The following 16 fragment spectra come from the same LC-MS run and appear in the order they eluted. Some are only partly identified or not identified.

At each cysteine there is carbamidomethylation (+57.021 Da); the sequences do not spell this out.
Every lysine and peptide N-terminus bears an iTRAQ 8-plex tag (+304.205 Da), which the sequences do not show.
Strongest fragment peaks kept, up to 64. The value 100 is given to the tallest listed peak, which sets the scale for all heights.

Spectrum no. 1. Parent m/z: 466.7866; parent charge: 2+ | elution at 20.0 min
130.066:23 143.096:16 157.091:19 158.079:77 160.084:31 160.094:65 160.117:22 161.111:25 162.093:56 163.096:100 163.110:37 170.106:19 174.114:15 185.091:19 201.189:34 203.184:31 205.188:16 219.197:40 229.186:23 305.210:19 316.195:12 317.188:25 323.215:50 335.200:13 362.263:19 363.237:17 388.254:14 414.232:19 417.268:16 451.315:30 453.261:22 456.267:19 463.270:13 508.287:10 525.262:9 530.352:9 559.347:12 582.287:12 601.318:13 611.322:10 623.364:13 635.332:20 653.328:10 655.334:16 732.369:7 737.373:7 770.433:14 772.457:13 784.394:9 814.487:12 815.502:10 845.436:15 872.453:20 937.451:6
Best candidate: unknown

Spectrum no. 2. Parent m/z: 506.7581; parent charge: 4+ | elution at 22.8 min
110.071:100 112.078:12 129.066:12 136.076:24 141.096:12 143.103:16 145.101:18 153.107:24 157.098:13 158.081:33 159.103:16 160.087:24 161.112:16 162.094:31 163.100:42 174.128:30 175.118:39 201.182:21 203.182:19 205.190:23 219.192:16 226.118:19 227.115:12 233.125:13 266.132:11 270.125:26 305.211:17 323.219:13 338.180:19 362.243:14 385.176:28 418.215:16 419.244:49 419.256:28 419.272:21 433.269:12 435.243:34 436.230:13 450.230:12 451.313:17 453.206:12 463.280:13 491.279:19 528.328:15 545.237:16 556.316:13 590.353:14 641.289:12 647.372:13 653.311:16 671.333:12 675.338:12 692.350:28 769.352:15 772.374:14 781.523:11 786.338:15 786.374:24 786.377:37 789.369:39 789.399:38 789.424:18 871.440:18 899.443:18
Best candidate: NHNDLHSLPQEPYR
Probability correct: 50%
Other contenders: none of these - 50%
Peak assignments: Imm-H = 110.071; Imm-Y = 136.076; y1 = 175.118; tag ion = 305.211; y2 = 338.180; y3-NH3 = 418.215; b1 = 419.256; y3 = 435.243; a2 = 528.328; b2 = 556.316; y6-NH3 = 772.374; y6 = 789.399

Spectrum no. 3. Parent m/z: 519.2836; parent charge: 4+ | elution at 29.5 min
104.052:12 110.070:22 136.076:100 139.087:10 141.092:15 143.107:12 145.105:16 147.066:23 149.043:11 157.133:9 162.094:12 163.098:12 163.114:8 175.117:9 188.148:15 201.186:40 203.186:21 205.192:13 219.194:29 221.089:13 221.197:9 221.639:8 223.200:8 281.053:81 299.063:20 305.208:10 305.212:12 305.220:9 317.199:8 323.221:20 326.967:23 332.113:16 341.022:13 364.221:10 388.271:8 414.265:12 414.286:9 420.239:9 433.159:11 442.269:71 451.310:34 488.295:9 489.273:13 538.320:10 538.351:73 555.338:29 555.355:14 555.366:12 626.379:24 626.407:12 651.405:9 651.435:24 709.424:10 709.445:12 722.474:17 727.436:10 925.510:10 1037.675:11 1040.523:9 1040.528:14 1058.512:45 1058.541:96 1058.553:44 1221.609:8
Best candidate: unidentified

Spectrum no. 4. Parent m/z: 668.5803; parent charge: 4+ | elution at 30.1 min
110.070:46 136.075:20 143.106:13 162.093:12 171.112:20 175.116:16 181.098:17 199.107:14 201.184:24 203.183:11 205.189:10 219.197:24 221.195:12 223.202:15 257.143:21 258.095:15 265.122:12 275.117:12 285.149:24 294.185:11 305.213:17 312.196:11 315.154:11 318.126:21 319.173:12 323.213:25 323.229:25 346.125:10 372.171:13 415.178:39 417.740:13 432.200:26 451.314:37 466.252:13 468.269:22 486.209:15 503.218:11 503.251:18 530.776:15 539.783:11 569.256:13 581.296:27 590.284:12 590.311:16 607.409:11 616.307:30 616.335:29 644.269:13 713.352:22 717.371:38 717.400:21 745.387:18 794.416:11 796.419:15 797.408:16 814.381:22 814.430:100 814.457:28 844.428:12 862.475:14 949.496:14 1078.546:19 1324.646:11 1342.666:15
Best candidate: no peptide assigned

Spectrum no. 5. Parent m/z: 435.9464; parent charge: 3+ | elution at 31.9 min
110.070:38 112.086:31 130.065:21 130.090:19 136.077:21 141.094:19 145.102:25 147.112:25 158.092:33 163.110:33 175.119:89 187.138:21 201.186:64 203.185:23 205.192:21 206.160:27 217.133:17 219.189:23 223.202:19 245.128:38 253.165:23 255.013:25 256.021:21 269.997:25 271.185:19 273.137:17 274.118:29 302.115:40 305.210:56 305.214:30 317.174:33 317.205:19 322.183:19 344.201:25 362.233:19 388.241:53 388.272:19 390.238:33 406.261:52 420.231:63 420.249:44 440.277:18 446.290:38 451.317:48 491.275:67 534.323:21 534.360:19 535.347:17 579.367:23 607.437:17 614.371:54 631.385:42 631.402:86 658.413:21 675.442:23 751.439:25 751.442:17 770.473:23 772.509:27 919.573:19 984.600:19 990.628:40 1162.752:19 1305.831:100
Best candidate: TLRPVFLR
Probability correct: 30%
Other contenders: TLRPFVLR - 25%; none of these - 45%
The fragments do not clearly separate these candidates.
Peak assignments, taking the likeliest candidate: Imm-R-NH3 = 112.086; y1-NH3 = 158.092; y1 = 175.119; tag ion = 305.210; b1 = 406.261; y5-NH3 = 614.371; y5 = 631.385; b3-NH3 = 658.413; b3 = 675.442; y6-NH3 = 770.473; b4 = 772.509; p = 1305.831

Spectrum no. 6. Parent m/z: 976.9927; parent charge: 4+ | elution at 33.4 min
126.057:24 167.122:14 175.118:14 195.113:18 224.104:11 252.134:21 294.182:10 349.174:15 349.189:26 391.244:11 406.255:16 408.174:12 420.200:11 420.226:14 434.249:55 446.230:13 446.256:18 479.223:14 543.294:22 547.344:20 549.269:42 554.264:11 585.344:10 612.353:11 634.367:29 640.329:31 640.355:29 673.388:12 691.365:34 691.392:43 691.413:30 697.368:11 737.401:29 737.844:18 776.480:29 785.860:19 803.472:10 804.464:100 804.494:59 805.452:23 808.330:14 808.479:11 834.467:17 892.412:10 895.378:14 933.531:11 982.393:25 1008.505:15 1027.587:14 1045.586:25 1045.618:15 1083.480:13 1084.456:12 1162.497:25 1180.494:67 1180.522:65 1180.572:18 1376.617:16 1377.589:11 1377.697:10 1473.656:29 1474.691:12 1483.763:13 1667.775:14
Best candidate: ELSGLPSGPSAGSGPPPPPPGPPPPPVPTSSGSDESASR
Probability correct: 90%
Mods: only the fixed ones
Calculated mass: 3903.9433 Da
Peak assignments: y1 = 175.118; PP internal = 195.113; GPP internal = 252.134; PPV internal = 294.182; a1 = 406.255; y4 = 420.226; b1 = 434.249; b2 = 547.344; y5 = 549.269; b3 = 634.367; b4-H2O = 673.388; b4 = 691.392; a5 = 776.480; y16^2 = 785.860; b5 = 804.464; y8 = 808.330; y9 = 895.378; y10 = 982.393; y21^2 = 1008.505; b8-H2O = 1027.587; b8 = 1045.586; y12-H2O = 1162.497; y12 = 1180.494; y14 = 1376.617; y15 = 1473.656; b14-H2O = 1483.763; y17 = 1667.775

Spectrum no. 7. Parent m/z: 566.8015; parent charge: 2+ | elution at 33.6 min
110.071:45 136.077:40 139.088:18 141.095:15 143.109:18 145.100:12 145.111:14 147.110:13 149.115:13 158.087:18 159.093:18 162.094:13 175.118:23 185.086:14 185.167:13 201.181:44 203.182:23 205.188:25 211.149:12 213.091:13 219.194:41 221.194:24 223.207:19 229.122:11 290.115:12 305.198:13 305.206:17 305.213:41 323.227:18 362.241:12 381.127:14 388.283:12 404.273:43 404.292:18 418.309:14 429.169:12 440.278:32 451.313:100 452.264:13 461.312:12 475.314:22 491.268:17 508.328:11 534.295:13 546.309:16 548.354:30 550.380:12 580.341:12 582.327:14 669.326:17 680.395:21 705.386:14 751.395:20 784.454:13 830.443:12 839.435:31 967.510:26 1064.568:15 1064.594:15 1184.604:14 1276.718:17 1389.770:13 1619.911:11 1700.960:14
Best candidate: unidentified

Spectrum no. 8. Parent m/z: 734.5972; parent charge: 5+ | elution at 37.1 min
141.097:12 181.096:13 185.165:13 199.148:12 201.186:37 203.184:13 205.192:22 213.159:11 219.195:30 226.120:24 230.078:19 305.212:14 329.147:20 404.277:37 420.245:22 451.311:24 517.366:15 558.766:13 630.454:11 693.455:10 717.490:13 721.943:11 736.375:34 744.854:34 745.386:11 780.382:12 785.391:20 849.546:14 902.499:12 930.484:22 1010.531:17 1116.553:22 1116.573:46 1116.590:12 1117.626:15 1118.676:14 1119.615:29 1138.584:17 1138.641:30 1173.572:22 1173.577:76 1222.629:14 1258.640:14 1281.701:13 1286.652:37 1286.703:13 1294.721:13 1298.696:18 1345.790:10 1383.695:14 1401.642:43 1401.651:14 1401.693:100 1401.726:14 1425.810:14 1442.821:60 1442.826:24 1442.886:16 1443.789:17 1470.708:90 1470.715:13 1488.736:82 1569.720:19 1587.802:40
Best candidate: DRPQEADGIDSVIVVDNVPQVGPDRLEK
Probability correct: 90%
Mods: only the fixed ones
Calculated mass: 3667.9631 Da
Peak assignments: tag ion = 305.212; QEA internal = 329.147; b1 = 420.245; y1 = 451.311; y3 = 693.455; b11^2 = 744.854; b12-H2O^2 = 785.391; y4 = 849.546; a5 = 902.499; b5 = 930.484; b7 = 1116.553; b8 = 1173.577; b9 = 1286.652; y9 = 1345.790; b10-H2O = 1383.695; b10 = 1401.693; b24-H2O^2 = 1401.726; y10-NH3 = 1425.810; y10 = 1442.826; b11-H2O = 1470.715; b11 = 1488.736; b12 = 1587.802

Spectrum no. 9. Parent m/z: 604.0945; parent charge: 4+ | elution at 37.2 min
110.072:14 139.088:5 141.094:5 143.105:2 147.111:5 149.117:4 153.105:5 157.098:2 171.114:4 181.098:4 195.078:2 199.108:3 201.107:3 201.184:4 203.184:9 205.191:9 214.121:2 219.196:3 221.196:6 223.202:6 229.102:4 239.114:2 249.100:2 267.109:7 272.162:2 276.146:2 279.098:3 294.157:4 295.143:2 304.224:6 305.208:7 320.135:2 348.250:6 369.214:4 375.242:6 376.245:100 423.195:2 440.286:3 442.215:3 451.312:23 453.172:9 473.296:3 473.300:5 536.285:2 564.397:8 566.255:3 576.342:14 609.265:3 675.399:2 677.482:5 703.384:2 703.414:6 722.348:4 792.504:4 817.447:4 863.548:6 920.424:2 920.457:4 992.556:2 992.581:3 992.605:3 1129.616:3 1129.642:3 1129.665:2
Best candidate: APMVNPTLGVHEADLLK
Probability correct: 99%
Mods: only the fixed ones
Calculated mass: 2412.3660 Da
Peak assignments: Imm-H = 110.072; PT internal = 199.108; HE-CO internal = 239.114; HE internal = 267.109; tag ion = 305.208; a1 = 348.250; b1 = 376.245; GVHE internal = 423.195; y1 = 451.312; b2 = 473.300; y2 = 564.397; a3 = 576.342; y3 = 677.482; b4 = 703.414; y4 = 792.504; b5 = 817.447; y5 = 863.548; y6 = 992.581; y7 = 1129.642

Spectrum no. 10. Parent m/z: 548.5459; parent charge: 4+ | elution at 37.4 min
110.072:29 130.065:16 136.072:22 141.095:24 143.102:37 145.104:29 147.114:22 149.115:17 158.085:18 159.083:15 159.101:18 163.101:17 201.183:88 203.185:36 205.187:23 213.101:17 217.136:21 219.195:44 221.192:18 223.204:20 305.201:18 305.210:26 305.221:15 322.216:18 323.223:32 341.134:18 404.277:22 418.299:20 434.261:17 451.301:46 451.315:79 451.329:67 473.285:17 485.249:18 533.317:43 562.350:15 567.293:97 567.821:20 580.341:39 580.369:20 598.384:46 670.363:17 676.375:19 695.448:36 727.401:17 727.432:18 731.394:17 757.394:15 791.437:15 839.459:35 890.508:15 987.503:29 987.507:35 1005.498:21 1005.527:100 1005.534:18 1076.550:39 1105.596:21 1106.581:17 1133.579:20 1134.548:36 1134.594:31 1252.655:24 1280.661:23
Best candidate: RESAAADAGFALFEK
Probability correct: 60%
Other contenders: LDHSTEFFSQPFK - 20%; none of these - 20%
The fragments do not clearly separate these candidates.
Peak assignments, taking the likeliest candidate: tag ion = 305.210; y1 = 451.315; y2-H2O = 562.350; b9^2 = 567.293; y2 = 580.369; y3 = 727.432; b4-NH3 = 731.394; b6 = 890.508; b7-H2O = 987.507; b7 = 1005.527; b8 = 1076.550; a9 = 1105.596; b9 = 1133.579; a10 = 1252.655; b10 = 1280.661

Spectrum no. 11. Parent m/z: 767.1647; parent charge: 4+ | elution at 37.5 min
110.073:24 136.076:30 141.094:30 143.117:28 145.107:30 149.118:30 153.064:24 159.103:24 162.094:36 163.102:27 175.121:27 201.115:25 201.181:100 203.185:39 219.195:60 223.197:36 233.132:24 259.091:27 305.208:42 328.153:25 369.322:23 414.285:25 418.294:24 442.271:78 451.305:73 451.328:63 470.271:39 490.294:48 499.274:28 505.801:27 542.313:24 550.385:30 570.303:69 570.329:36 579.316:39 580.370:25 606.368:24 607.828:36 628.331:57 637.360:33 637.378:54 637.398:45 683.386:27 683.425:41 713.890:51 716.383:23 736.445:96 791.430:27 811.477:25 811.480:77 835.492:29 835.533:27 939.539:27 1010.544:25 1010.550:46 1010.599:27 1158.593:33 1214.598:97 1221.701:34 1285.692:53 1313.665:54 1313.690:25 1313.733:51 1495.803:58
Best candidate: HQIQQAM[Oxidation]GVLSLQESM[Oxidation]LVVGEK
Probability correct: 99%
Mods: oxidation on M7 and oxidation on M16
Calculated mass: 3064.6511 Da
Peak assignments: Imm-H = 110.073; a1 = 414.285; b1 = 442.271; b5^2 = 470.271; b7-H2O^2 = 570.303; b2 = 570.329; b7^2 = 579.316; y2 = 580.370; b8^2 = 607.828; y3 = 637.378; b3 = 683.425; b10^2 = 713.890; y4 = 736.445; b4 = 811.477; y5 = 835.533; b5 = 939.539; b6 = 1010.550; b9 = 1313.690; b11-H2O = 1495.803

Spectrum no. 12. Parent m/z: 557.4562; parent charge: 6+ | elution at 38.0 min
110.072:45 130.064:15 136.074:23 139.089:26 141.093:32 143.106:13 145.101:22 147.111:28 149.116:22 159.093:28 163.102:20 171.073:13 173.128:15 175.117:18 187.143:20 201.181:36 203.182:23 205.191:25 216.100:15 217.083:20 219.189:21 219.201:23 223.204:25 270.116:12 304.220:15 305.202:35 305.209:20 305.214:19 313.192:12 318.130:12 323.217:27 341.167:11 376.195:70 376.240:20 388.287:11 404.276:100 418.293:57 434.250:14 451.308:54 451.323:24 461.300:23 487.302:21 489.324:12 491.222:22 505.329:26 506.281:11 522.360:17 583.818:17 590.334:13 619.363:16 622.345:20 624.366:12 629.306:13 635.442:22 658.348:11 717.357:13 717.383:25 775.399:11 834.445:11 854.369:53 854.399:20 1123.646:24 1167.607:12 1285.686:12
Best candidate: VTLTDVSQTSASLMWEKPEHDGGSR
Probability correct: 75%
Other contenders: none of these - 25%
Peak assignments: Imm-H = 110.072; Imm-W = 159.093; y1 = 175.117; tag ion = 305.209; y4 = 376.195; b1 = 404.276; y5 = 491.222; b2 = 505.329; y8 = 854.369

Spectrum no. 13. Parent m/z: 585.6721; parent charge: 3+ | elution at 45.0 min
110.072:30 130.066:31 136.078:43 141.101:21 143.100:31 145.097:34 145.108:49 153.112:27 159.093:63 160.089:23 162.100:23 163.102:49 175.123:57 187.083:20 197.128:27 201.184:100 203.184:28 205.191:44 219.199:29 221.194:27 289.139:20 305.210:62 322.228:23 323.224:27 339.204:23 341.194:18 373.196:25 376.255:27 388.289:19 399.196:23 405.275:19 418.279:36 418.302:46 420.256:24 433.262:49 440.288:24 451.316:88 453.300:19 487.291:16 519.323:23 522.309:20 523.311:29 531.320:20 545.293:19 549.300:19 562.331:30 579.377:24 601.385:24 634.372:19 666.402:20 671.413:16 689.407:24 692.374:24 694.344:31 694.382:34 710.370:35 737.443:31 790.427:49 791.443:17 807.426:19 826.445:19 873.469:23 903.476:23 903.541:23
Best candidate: not identified

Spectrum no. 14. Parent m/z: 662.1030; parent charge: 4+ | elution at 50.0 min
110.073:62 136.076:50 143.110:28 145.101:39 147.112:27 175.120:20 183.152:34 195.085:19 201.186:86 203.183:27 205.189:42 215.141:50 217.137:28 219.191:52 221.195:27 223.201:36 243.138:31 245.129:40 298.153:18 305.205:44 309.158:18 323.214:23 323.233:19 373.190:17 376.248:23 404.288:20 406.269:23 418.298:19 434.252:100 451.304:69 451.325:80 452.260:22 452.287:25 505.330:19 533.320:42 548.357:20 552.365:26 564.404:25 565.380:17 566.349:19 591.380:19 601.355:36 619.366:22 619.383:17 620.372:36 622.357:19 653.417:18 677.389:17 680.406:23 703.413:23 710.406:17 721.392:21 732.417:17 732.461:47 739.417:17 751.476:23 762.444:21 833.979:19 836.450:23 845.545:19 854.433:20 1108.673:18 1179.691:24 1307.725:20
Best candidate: none found

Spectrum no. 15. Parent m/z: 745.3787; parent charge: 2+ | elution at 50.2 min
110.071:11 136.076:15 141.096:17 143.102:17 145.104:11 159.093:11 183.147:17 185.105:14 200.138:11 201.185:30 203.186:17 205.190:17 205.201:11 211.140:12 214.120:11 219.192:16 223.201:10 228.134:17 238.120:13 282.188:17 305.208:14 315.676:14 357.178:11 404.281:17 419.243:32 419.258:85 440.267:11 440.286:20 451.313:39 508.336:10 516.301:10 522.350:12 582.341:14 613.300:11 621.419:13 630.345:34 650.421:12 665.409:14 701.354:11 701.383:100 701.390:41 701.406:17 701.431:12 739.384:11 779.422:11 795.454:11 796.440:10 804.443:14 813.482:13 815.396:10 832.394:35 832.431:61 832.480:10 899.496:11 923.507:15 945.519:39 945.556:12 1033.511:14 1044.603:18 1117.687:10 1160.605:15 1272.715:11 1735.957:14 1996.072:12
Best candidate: none found

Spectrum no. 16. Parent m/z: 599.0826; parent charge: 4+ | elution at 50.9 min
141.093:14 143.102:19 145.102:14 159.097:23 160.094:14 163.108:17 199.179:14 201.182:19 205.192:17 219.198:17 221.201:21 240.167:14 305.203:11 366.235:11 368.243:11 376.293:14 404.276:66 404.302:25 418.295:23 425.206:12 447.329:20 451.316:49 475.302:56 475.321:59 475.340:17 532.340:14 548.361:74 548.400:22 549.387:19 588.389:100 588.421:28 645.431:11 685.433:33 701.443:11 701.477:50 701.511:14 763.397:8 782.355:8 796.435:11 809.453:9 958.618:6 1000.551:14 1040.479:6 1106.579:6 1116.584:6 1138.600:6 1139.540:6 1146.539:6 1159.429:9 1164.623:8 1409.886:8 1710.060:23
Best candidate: VALLIGNMNYWEHPK
Probability correct: 95%
Mods: only the fixed ones
Calculated mass: 2392.3187 Da
Peak assignments: a1 = 376.293; b1 = 404.276; a2 = 447.329; y1 = 451.316; b2 = 475.321; y2 = 548.361; y3 = 685.433; b4 = 701.477; y5 = 1000.551

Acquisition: Species: Felis catus. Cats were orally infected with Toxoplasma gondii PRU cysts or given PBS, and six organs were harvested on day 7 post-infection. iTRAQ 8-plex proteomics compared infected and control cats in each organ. Experimental condition: time: 7 days post-infection. Protein digestion was performed with trypsin. For these measurements the instrument was TripleTOF 5600.